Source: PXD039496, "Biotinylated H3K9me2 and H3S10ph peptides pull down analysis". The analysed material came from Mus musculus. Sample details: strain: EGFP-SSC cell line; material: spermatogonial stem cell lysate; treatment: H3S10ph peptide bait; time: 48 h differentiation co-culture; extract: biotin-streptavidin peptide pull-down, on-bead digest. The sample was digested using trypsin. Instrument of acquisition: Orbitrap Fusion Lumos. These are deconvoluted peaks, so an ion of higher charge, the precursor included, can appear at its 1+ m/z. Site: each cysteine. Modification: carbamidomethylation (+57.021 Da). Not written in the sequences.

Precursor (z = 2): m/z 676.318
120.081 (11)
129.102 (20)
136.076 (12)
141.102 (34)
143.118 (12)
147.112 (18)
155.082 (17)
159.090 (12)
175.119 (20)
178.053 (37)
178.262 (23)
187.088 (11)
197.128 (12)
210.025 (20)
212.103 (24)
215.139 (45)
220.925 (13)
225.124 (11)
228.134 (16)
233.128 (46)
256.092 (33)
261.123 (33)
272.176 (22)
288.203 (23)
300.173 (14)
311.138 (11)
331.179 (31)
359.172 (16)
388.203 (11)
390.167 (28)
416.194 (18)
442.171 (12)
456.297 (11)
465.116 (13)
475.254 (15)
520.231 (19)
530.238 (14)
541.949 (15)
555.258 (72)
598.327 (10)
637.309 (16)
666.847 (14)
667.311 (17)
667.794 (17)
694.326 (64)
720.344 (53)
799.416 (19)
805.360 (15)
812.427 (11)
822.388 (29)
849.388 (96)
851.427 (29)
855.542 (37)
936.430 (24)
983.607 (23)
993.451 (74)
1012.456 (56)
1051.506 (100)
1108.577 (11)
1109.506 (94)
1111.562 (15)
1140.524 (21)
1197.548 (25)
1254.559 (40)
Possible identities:
* PGGFGNQGGFGNSR - 90%
Modified residues: none; Molecular formula: C57H82N20O19; Share of listed intensity explained: 28%; Protein's organism: Mus musculus; Peptide ends: one end was not made by the enzyme
Peak assignments: 993.451 [y10+]; 694.326 [y7+]; 1254.559 [y13+]; 331.179 [a4+]; 822.388 [y8+]; 1197.548 [y12+]; 936.430 [y9+]; 212.103 [b3+]; 1140.524 [y11+]; 175.119 [y1+]; 416.194 [b5+]; 667.311 [precursor-H2O++]; 155.082 [b2+]; 667.794 [precursor-NH3++]; 359.172 [b4+]; 637.309 [y6+]; 805.360 [y8-NH3+]; 530.238 [b6+]; 120.081 [imm(F)]